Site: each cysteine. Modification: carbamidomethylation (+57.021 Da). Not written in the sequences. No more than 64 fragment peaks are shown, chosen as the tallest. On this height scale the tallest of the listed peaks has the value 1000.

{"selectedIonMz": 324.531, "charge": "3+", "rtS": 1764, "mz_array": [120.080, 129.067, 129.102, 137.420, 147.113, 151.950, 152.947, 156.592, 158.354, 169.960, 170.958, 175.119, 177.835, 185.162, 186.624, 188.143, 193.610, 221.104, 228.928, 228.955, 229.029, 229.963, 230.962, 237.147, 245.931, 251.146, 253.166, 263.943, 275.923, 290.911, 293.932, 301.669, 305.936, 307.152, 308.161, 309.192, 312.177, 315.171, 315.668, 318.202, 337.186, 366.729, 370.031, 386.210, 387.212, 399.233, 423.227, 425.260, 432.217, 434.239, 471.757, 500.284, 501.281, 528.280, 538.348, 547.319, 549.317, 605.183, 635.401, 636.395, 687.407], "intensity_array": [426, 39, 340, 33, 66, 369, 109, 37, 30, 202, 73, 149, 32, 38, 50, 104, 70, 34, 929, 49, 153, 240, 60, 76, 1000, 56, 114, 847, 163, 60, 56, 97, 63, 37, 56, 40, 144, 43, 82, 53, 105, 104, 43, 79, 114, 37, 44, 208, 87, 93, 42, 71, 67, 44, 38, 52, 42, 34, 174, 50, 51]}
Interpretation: (-17.03)-QKPPIIHR (99%)
Theoretical neutral mass: 970.5712 Da
Share of listed intensity explained: 15%
Bond coverage: 6 of 7
Measured neutral mass: 970.571 Da
Peaks accounted for:
- 156.592: y2(2+)
- 175.119: y1
- 309.192: a3
- 312.177: y2
- 318.202: y5(2+)
- 337.186: b3
- 366.729: y6(2+)
- 399.233: b7(2+)
- 425.260: y3
- 434.239: b4
- 538.348: y4
- 547.319: b5
- 635.401: y5

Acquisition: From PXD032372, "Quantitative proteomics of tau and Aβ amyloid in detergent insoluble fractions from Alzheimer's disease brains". Derived from Homo sapiens. Experimental condition: material: frontal cortex; clinical group: Alzheimer's disease. Proteolytic enzyme: trypsin. Fragmentation was carried out by HCD, with Orbitrap Eclipse as the instrument.